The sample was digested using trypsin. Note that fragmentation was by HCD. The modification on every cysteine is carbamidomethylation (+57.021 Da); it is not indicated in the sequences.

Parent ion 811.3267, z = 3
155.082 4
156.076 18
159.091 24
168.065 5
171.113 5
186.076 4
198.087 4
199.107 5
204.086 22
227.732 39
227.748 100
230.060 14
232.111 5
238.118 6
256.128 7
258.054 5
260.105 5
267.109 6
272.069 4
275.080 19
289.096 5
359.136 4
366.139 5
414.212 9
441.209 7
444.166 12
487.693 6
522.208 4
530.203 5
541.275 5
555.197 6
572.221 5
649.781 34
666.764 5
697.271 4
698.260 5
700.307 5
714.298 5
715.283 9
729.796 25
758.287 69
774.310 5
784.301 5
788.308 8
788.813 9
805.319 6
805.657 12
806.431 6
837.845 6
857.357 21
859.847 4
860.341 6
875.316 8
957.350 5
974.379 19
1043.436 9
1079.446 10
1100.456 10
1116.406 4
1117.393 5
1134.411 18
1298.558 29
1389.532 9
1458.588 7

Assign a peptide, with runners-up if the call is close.
CNPGTGQCVCPTGWVGEQCQH
Chance of being right: 0.99

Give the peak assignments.
758.29 is y6; 649.78 is y11 2+; 1298.56 is y11; 729.80 is y12 2+; 159.09 is imm. W; 857.36 is y7; 974.38 is b9; 275.08 is b2; 156.08 is y1; 1134.41 is b10; 444.17 is y3; 805.66 is precursor-H2O 3+ isotope; 1100.46 is y9; 1079.45 is y19 2+; 715.28 is b7; 1043.44 is y8; 1389.53 is b13; 875.32 is b8; 441.21 is int PGTGQ; 256.13 is int PGT; 1458.59 is y12; 238.12 is int PGT-H2O; 805.32 is precursor-H2O 3+; 267.11 is y2-NH3; 555.20 is y4-NH3; 572.22 is y4; 171.11 is int PT-CO; 232.11 is int CV-CO; 289.10 is int QC; 260.11 is int CV; 1117.39 is b10-NH3; 258.05 is b2-NH3; 530.20 is b5; 957.35 is b9-NH3; 698.26 is b7-NH3; 541.28 is int PTGWV; 199.11 is int PT; 697.27 is b7-H2O; 155.08 is int PG; 1116.41 is b10-H2O; 359.14 is int CPT